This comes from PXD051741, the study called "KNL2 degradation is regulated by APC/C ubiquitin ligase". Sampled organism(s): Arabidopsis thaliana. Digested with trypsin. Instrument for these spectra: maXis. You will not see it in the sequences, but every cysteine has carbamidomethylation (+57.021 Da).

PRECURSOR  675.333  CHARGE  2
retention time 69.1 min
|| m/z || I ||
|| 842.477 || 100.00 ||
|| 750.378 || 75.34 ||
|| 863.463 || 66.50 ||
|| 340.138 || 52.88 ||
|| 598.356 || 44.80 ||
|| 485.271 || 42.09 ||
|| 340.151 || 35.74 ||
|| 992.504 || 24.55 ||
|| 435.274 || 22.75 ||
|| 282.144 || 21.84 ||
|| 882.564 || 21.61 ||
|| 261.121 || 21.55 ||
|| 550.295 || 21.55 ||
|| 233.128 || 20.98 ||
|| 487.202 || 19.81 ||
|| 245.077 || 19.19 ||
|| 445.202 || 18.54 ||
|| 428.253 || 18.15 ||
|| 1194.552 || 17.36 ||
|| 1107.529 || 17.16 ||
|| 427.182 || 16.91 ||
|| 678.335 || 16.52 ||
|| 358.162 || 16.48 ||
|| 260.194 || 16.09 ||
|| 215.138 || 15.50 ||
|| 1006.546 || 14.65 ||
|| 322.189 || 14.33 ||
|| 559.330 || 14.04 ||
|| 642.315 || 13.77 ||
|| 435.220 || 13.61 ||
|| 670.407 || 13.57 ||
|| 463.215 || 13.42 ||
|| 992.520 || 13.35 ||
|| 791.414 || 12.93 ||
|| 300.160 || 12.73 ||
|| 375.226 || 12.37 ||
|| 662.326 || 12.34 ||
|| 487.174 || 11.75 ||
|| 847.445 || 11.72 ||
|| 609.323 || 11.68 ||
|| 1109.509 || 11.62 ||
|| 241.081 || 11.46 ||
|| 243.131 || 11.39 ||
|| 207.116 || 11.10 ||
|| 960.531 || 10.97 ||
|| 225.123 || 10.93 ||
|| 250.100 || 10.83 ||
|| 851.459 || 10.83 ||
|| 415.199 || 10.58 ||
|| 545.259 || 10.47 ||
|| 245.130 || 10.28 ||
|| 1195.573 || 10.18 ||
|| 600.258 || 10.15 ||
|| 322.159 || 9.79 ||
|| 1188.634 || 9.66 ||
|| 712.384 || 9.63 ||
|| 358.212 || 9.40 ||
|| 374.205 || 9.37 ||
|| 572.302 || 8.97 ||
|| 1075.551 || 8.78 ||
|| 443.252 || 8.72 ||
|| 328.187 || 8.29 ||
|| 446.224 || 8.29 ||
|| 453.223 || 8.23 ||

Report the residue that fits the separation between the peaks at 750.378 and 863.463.
The separation is 113.085, consistent with leucine or isoleucine (L/I) at residue mass 113.084.

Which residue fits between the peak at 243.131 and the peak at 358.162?
The spacing comes out at 115.031. That corresponds to aspartate (D), residue mass 115.027.

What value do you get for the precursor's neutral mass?
It comes to 1348.651 Da, via (m/z − 1.00728) × 2.

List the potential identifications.
[Acetyl]-LSDELAEDLFR, probability 0.90

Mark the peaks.
215.138 = a2; 225.123 = b2-H2O; 243.131 = b2; 322.189 = y2; 340.151 = b3-H2O; 358.162 = b3; 435.274 = y3; 487.202 = b4; 545.259 = y9-H2O^2+; 550.295 = y4; 662.326 = y5-NH3; 750.378 = y6; 863.463 = y7; 992.504 = y8; 1107.529 = y9; 1194.552 = y10

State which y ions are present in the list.
y2, y3, y4, y6, y7, y8, y9 and y10.

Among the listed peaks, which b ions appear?
b2, b3 and b4.

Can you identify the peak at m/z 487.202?
The signal at m/z 487.202 is annotated b4: the first 4 residues (LSDE), charge 1+.

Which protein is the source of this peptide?
Protein TIC110, chloroplastic (TIC110, Q8LPR9), residues 333 to 343; the same sequence is also encoded elsewhere (other genes: 3).